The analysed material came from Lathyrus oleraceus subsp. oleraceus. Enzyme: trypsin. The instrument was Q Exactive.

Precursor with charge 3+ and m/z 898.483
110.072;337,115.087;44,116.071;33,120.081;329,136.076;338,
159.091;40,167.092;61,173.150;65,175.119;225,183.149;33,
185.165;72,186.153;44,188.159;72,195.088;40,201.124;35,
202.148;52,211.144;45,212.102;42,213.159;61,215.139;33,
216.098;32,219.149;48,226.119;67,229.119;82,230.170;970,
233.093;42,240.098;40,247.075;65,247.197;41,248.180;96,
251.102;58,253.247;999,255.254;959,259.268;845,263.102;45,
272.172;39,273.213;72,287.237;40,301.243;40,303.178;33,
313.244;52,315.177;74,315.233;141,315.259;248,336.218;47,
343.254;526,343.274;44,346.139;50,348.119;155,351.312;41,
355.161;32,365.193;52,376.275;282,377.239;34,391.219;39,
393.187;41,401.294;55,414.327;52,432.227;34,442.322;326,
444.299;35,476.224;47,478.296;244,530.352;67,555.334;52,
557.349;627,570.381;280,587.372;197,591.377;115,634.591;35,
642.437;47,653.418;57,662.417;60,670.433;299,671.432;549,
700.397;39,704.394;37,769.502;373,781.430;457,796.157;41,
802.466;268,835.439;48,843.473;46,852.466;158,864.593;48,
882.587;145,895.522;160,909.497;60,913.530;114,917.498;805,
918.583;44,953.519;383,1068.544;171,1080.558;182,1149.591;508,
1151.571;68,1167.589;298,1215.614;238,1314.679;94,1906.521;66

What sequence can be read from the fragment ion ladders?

The precursor appears at m/z 898.483 with charge 3+; its neutral mass is 2692.427 Da.

Stepping through the y ions from the C-terminus, beginning from water plus a proton (19.018):
y1 175.119: +156.101 = R
y? 781.430: +606.311 = an unread stretch
y? 852.466: +71.036 = A
y? 953.519: +101.053 = T
y? 1068.544: +115.025 = D
y? 1215.614: +147.070 = F
y? 1314.679: +99.065 = V
The whole peptide (MH+) lies 1378.76 above the last y ion, matching an unread stretch

b-ion series, N-terminus onward, starting at 1.007 (a proton):
b1 343.254: +342.247 = L/I with the terminal +229.16
b2 442.322: +99.068 = V
b3 570.381: +128.059 = Q
b4 671.432: +101.051 = T
b5 802.466: +131.034 = M
b6 917.498: +115.032 = D
b7 1080.558: +163.060 = Y
b8 1167.589: +87.031 = S

The complement of y 1314.679 lies 212.17 from b 1167.589: an unread stretch

Together the steps give [+229.1629]-LVQTMDYS<gap 212.17>VFDTA<gap 606.311>R, with each open stretch written as its mass. Leu and Ile weigh the same, so both are written L.

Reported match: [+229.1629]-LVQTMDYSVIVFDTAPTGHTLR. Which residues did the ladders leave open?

212.17 Da is VI, whose residues add up to 212.152.
606.311 Da is PTGHTL, whose residues add up to 606.313.
The peptide's calculated mass is 2692.410 Da.

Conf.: secure, 99%
Fragment annotation: 175.119 y1, 781.430 y7, 391.219 y7^2, 852.466 y8, 953.519 y9, 1068.544 y10, 1215.614 y11, 1314.679 y12, 343.254 b1, 442.322 b2, 570.381 b3, 671.432 b4, 802.466 b5, 917.498 b6, 1080.558 b7, 1167.589 b8, 835.439 y8-NH3, 653.418 b4-H2O, 1149.591 b8-H2O, 315.259 a1, 414.327 a2, 167.092 int GH-CO, 185.165 int VI-CO, 195.088 int GH, 213.159 int VI, 215.139 int TL, 233.093 int YS-H2O, 247.075 int MD, 251.102 int YS, 263.102 int FD, 348.119 int TMD, 393.187 int PTGH, 110.072 H immonium, 120.081 F immonium, 136.076 Y immonium, 230.170 intact tag